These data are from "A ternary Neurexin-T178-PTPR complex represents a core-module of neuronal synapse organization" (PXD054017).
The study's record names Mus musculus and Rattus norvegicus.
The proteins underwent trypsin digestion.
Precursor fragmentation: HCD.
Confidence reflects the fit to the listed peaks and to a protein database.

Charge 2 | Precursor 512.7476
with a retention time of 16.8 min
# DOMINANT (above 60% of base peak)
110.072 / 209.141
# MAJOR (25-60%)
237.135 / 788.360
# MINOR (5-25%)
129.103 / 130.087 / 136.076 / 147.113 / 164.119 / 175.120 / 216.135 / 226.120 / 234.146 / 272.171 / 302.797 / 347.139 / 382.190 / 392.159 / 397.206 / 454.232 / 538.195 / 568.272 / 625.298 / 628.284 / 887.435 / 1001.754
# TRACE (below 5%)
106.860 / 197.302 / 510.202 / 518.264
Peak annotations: 110.072 = imm(H) | 129.103 = y1-H2O+ | 130.087 = y1-NH3+ | 136.076 = imm(Y) | 147.113 = y1+ | 209.141 = a2+ | 216.135 = y2-H2O+ | 234.146 = y2+ | 237.135 = b2+ | 382.190 = b3-H2O+ | 392.159 = internal-YGNG | 397.206 = y3+ | 454.232 = y4+ | 568.272 = y5+ | 625.298 = y6+ | 628.284 = b6+ | 788.360 = y7+ | 887.435 = y8+
Interpretation: HVYGNGYSK
Estimated confidence: confident
Calculated monoisotopic mass: 1023.4774 Da; Error: +3.2 ppm; Explained intensity: 86%; Cleavages seen: 8 of 8; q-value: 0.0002; Residues the ladder does not order: none